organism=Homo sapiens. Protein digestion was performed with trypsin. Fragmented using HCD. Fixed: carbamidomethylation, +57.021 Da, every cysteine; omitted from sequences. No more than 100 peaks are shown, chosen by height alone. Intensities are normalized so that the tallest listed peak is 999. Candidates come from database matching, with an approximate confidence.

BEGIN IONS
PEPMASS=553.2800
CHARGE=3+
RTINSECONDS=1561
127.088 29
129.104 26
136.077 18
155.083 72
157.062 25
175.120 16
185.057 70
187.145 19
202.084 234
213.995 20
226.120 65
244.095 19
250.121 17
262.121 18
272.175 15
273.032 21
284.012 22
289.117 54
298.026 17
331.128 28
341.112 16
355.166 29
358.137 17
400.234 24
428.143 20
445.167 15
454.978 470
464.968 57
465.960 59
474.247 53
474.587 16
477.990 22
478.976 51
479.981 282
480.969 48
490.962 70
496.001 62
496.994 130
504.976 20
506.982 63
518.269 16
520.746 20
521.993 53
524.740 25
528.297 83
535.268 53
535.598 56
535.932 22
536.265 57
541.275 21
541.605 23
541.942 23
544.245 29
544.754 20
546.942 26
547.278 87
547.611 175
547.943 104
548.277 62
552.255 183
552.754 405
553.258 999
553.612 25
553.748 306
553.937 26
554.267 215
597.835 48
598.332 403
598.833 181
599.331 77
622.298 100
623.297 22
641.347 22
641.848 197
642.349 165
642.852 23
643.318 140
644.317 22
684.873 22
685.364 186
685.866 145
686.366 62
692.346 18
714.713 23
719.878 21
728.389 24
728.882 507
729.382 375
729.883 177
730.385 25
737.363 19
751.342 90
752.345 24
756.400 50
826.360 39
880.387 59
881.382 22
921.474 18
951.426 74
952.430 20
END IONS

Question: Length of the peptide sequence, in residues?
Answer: It contains 15 residues.

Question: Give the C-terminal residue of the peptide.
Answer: R, arginine.

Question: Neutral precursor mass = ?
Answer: In daltons, 1656.818, from (m/z − 1.00728) × 3.

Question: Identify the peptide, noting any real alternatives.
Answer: SNSSSPVDKLN(+0.98)QQPR (prob. 0.98)

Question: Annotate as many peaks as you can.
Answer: 728.882 (y13 2+), 598.332 (y10 2+), 729.382 (y13 2+ 13C), 202.084 (b2), 641.848 (y11 2+), 685.364 (y12 2+), 598.833 (y10 2+ 13C), 729.883 (y13 2+ 13C2), 547.611 (prec-NH3 3+), 642.349 (y11 2+ 13C), 685.866 (y12 2+ 13C), 643.318 (y5), 547.943 (prec-NH3 3+ 13C), 547.278 (prec-H2O 3+), 528.297 (y4), 599.331 (y10 2+ 13C2), 185.057 (b2-NH3), 226.120 (int(QP)), 686.366 (y12 2+ 13C2), 548.277 (prec-NH3 3+ 13C2), 289.117 (b3), 756.400 (y6), 730.385 (y13 2+ 13C3), 400.234 (y3), 642.852 (y11 2+ 13C2), 644.317 (y5 13C), 719.878 (y13-H2O 2+), 244.095 (int(N(+0.98)Q)), 358.137 (b4-H2O), 175.120 (y1), 272.175 (y2), 445.167 (b5-H2O)

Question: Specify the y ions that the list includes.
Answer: y1, y2, y3, y4, y5, y6, y10, y11, y12 and y13.

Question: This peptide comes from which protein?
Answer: Vasculin (GPBP1, Q86WP2), residues 272 to 286.